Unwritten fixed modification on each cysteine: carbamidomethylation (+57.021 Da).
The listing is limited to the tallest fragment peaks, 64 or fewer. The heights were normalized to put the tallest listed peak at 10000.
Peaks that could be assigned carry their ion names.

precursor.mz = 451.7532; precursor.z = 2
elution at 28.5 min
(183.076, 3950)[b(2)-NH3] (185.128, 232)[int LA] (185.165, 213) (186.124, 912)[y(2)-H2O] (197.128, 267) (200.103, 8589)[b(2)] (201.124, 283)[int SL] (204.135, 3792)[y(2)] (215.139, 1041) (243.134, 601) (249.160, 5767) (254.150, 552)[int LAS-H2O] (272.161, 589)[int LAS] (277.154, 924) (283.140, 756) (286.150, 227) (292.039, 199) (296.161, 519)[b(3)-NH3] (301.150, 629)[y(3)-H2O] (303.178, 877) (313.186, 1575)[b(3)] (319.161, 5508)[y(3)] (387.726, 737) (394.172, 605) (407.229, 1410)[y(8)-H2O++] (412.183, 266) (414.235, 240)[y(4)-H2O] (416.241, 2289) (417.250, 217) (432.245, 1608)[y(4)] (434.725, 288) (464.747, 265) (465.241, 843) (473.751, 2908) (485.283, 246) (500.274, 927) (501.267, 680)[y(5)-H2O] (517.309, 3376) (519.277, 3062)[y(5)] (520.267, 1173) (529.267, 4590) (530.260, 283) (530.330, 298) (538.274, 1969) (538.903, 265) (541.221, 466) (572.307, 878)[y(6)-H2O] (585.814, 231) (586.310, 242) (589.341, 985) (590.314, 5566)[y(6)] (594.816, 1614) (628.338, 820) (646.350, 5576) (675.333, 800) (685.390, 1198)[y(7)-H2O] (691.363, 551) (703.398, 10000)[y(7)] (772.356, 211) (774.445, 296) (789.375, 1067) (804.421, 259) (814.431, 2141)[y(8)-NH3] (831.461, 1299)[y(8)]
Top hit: AQLASLN(+0.98)GK
Confidence: 99%
Next best: none close
Elemental formula: C38H67N11O14
Monoisotopic mass: 901.4869 Da
Bond coverage: 7 of 8
From protein: Deoxycytidine kinase (DCK, P27707)
Residues: 107-115
Taxon: Homo sapiens
Observed mass: 901.492 Da

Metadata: The sample originates from Homo sapiens. Proteolysis was carried out with trypsin. The fragments were produced by HCD.